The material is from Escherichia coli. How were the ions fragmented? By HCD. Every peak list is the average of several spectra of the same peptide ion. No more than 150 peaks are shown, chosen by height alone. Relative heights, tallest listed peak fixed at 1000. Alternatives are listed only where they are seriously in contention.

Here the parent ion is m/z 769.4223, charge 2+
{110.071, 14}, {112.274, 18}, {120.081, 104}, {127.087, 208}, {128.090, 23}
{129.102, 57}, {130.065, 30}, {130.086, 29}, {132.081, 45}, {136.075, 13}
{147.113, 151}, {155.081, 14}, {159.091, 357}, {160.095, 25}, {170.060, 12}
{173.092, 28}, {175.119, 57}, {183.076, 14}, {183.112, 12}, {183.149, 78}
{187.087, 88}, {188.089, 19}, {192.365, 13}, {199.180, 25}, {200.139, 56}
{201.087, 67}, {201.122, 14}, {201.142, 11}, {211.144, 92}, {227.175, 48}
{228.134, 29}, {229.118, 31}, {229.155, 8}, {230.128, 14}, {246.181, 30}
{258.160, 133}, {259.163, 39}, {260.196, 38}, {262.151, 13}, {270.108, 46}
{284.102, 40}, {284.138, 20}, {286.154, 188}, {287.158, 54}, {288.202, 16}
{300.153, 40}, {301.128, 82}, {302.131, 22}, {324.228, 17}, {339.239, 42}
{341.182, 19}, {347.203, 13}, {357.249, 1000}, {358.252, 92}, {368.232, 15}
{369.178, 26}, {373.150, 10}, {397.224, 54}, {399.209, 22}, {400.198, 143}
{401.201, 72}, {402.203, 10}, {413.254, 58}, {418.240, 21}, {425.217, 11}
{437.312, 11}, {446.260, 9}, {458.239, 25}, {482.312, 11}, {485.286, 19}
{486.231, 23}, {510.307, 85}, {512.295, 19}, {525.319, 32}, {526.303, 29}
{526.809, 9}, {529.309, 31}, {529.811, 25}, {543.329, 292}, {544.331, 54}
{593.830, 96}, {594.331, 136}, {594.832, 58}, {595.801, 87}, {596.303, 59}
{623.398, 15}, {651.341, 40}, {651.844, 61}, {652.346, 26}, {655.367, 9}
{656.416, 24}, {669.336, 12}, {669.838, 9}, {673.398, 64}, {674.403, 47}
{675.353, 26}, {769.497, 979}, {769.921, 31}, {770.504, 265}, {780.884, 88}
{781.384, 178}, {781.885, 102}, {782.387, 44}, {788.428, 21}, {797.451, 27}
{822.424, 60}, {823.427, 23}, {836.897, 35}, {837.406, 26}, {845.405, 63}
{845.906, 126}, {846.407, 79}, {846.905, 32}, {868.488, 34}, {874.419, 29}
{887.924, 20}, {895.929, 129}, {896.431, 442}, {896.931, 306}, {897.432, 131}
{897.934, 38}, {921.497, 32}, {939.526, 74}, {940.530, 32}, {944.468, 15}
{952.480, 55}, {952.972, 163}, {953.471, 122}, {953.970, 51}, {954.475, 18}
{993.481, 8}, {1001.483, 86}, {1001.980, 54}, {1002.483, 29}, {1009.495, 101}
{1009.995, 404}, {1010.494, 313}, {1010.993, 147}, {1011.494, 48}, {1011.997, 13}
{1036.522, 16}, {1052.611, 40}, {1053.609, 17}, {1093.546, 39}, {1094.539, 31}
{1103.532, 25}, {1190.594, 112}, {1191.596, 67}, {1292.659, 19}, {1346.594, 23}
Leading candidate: LDAWLAAHTIAEVK
ID confidence: fairly high, 90%
Elemental formula: C71H112N18O20 | Calculated mass: 1536.8300 Da | Matched intensity: 10%
Matched peaks:
159.09,immonium W
147.11,y1
939.53,y9
129.10,y1-H2O
300.15,b3
1052.61,y10
868.49,y8
940.53,y9 iso1
229.12,b2
246.18,y2
130.09,y1-NH3
797.45,y7
160.10,immonium W iso1
458.24,a4
486.23,b4
1292.66,b12
1053.61,y10 iso1
110.07,immonium H
201.12,a2
446.26,y4
655.37,y12(2+)
229.16,y2-NH3